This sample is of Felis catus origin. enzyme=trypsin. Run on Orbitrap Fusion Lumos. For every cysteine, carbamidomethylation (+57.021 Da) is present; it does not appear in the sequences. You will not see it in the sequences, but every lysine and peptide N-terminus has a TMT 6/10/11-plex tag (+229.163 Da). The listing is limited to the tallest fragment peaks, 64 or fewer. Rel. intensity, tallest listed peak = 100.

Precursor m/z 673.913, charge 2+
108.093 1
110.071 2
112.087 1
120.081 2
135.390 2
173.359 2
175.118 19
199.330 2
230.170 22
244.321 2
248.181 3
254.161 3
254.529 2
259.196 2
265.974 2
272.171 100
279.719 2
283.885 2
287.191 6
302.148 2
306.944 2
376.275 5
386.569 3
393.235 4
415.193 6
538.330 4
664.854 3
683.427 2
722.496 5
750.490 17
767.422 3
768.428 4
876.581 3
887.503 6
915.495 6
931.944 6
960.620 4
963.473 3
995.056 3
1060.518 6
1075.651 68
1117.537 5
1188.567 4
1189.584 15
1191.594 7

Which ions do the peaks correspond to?
mz,ion
175.12,y1 +R
272.17,y2 +P
393.24,b1 +Y
750.49,b2 +K
960.62,b4 +PL
1075.65,b5 +D
538.33,b5^2
254.16,y2-18
722.50,a2
683.43,internal KPLD
112.09,imm. R-17
230.17,tag ion

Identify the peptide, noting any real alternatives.
YKPLDPR
Chance of being right: 0.90

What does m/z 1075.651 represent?
m/z 1075.651 = b5; the first 5 residues (YKPLD), charge 1+.

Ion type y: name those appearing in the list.
y1 and y2.

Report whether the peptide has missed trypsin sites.
None were missed.

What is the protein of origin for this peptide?
Transketolase (TKT, A0ABI7YVR3), residues 58 to 64.